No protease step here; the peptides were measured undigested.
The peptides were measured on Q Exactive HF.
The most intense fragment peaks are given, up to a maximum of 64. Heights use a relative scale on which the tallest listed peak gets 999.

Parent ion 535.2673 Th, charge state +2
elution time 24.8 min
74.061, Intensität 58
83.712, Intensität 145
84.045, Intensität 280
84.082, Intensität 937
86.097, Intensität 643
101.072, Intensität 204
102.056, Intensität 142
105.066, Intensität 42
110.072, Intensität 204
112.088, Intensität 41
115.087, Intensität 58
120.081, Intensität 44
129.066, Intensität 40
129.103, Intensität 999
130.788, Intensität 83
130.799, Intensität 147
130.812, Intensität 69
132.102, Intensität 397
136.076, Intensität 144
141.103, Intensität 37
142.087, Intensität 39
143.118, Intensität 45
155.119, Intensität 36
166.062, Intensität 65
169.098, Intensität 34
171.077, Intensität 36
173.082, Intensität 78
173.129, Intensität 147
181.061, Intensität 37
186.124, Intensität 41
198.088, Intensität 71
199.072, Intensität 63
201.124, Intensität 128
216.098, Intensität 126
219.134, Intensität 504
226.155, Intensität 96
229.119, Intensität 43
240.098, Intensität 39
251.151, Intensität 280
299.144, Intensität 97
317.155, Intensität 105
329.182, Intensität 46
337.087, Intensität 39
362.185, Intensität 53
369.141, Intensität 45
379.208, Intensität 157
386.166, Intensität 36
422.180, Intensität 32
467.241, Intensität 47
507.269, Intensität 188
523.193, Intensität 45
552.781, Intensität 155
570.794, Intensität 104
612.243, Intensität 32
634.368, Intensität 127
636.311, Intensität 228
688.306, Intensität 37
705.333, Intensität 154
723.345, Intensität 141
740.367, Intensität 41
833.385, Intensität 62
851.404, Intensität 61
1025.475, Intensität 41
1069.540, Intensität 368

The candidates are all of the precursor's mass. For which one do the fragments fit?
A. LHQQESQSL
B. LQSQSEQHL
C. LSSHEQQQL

Choose A, LHQQESQSL. Totals of matched b and y ions: 8 for A, 2 for B and 2 for C.

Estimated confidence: confident
Annotated peaks: Imm-L/I (86.10), y2 (219.13), y1 (132.10), Imm-E-18 (84.05), b2 (251.15), b5 (636.31), Imm-Q (101.07), Imm-H (110.07), b4 (507.27), b3 (379.21), b6-18 (705.33), Imm-E (102.06), b6 (723.35), y2-18 (201.12), b7-18 (833.39), b7 (851.40), b3-17 (362.19), y3-18 (329.18), QQE internal (386.17)